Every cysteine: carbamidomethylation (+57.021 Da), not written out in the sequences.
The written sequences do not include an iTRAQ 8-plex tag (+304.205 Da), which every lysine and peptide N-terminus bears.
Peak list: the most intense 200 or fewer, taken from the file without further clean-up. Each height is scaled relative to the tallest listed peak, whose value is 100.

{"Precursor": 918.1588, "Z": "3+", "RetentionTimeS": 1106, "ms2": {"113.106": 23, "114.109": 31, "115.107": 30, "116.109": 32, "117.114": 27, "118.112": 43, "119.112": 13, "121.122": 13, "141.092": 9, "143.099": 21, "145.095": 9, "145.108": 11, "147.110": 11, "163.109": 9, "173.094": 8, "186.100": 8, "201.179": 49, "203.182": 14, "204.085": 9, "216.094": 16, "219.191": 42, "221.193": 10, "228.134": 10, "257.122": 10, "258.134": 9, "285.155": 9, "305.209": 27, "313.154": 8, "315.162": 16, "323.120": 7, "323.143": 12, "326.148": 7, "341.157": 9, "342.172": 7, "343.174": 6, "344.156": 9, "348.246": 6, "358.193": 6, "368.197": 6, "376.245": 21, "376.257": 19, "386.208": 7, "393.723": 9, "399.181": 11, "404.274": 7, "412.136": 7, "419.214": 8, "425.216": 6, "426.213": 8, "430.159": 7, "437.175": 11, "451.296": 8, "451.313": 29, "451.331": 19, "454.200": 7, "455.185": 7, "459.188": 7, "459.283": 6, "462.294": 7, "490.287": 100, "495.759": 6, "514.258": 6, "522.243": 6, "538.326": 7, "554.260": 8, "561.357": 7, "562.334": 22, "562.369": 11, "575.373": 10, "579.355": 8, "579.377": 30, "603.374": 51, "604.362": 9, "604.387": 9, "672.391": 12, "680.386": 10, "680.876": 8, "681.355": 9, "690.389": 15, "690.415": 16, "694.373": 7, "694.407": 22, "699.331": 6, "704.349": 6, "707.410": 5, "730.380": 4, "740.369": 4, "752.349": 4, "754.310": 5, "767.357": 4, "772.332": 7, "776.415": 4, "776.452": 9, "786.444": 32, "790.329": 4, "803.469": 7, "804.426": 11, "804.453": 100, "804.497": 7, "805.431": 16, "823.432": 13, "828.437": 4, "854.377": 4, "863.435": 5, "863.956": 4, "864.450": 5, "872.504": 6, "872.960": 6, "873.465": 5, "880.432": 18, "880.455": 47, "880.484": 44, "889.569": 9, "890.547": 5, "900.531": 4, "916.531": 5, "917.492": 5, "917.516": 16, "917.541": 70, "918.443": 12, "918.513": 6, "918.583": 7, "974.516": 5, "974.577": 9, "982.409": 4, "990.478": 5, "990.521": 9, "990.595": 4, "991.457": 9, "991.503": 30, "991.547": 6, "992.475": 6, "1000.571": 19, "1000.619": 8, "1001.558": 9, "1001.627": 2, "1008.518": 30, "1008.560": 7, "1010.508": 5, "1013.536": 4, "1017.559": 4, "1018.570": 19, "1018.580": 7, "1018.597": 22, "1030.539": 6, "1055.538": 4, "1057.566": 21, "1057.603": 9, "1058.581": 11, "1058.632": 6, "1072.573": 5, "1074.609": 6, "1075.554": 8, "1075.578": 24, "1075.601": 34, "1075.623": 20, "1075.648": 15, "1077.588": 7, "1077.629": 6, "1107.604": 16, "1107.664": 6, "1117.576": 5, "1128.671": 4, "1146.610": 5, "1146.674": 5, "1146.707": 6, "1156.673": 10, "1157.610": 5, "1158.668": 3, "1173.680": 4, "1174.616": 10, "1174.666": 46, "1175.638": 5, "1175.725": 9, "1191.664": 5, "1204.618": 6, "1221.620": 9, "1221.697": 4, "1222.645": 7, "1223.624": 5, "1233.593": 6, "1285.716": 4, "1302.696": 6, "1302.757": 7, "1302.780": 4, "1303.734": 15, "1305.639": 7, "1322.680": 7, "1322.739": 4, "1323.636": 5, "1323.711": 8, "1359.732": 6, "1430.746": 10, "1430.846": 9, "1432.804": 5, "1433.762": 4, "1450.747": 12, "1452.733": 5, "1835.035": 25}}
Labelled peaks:
y1	451.313
y2	579.377
y3	694.407
y4	823.432
y5	880.455
y6	1008.518
y7	1107.604
y8	1221.620
y9	1322.680
y11	1450.747
y18^2	1075.554
b1	376.245
b2	490.287
b3	603.374
b4	690.415
b5	804.453
b7	1018.580
b8	1075.601
b9	1174.666
b11	1359.732
y4-18	805.431
y5-17	863.435
y6-18	990.521
y6-17	991.503
y6-18^2	495.759
y8-17	1204.618
y9-17	1305.639
b4-18	672.391
b5-18	786.444
b7-18	1000.571
b7-17	1001.558
b8-18	1057.603
b9-18	1156.673
b10-17	1285.716
a2	462.294
a3	575.373
a5	776.452
a9	1146.674
internal NI	228.134
internal QGA	257.122
internal GVQ	285.155
internal GATN	344.156
internal QGED	430.159
cleaved tag	305.209
reporter ion	113.106
reporter ion	114.109
reporter ion	115.107
reporter ion	116.109
reporter ion	117.114
reporter ion	118.112
reporter ion	119.112
reporter ion	121.122
Best hit: ANISNLTGVQGATNVQGEDQK
Probability correct: 99%
Mods: only the fixed ones | Elemental formula: C101[13C]14H194N34[15N]2O41 | Monoisotopic mass: 2751.4613 Da | Mass error: -2.4 ppm | Matched intensity: 44% | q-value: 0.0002 | Precursor neutral mass: 2751.455 Da

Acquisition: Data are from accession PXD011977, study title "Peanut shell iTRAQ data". The analysed material came from Arachis hypogaea. The protease used was trypsin. The mass spectrometer used for acquisition was TripleTOF 5600.